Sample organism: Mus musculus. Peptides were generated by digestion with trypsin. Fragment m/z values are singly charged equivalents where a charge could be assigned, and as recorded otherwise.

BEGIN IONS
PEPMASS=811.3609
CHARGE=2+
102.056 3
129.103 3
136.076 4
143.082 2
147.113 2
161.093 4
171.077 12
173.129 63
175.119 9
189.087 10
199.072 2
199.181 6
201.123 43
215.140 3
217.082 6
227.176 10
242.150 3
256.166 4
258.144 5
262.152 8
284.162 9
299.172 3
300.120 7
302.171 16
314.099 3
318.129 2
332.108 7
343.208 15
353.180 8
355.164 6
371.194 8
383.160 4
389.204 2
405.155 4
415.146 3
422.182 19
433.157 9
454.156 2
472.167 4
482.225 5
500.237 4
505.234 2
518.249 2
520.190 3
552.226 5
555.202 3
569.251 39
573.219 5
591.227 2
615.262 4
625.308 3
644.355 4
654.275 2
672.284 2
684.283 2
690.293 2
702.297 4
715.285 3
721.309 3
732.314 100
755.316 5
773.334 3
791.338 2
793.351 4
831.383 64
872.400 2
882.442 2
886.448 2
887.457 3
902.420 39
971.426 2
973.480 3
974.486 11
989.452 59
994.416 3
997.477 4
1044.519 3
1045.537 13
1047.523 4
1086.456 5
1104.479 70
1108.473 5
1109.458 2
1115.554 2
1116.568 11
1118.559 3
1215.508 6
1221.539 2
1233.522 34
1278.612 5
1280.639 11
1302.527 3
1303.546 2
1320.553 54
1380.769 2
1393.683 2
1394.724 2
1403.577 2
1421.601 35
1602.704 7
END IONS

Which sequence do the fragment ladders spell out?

The precursor at m/z 811.3609 with charge 2+ has a neutral mass of 1620.707 Da.

Start at 19.018 (water plus a proton) and follow the y series from the C-terminus:
y1 175.119: +156.101 = R
y2 262.152: +87.033 = S
y3 422.182: +160.030 = C(+57.02)
y4 569.251: +147.069 = F
y5 732.314: +163.063 = Y
y6 831.383: +99.069 = V
y7 902.420: +71.037 = A
y8 989.452: +87.032 = S
y9 1104.479: +115.027 = D
y10 1233.522: +129.043 = E
y11 1320.553: +87.031 = S
y12 1421.601: +101.048 = T
Between the last y ion and the whole peptide (MH+): 200.11 = a gap that fits L/I + S, or T + V (order open)

b series read N-terminus first; origin at a proton (1.007):
b2 201.123: +200.116 = a gap that fits L/I + S, or T + V (order open)
b3 302.171: +101.048 = T
b4 389.204: +87.033 = S
b5 518.249: +129.045 = E
b(n) 791.338: +273.089 = a gap (residues unknown)

What the steps support is <200.116>TSEDSAVYFC[+57.0215]SR; they leave the rest open.

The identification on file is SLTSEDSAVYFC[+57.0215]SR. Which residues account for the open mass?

Gap 200.116 -> SL (200.116)
Calculated mass 1620.709 Da; observed 1620.707 Da.

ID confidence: 0.99
Peak annotations: 732.314 -> y5, 1104.479 -> y9, 831.383 -> y6, 173.129 -> a2, 989.452 -> y8, 1320.553 -> y11, 201.123 -> b2, 902.420 -> y7, 569.251 -> y4, 1421.601 -> y12, 1233.522 -> y10, 422.182 -> y3, 302.171 -> b3, 171.077 -> internal TS-H2O, 189.087 -> internal TS, 433.157 -> internal TSED, 175.119 -> y1, 284.162 -> b3-H2O, 371.194 -> b4-H2O, 262.152 -> y2, 300.120 -> internal TSE-H2O, 332.108 -> internal SED, 1215.508 -> y10-H2O, 217.082 -> internal SE, 552.226 -> y4-NH3, 258.144 -> internal SAV, 500.237 -> b5-H2O, 161.093 -> internal TS-CO, 405.155 -> y3-NH3, 615.262 -> b6-H2O, 136.076 -> immonium Y, 702.297 -> b7-H2O, 215.140 -> internal LT, 102.056 -> immonium E, 715.285 -> y5-NH3, 773.334 -> b8-H2O, 314.099 -> internal SED-H2O, 389.204 -> b4, 318.129 -> internal TSE, 791.338 -> b8, 872.400 -> b9-H2O, 518.249 -> b5, 199.072 -> internal SE-H2O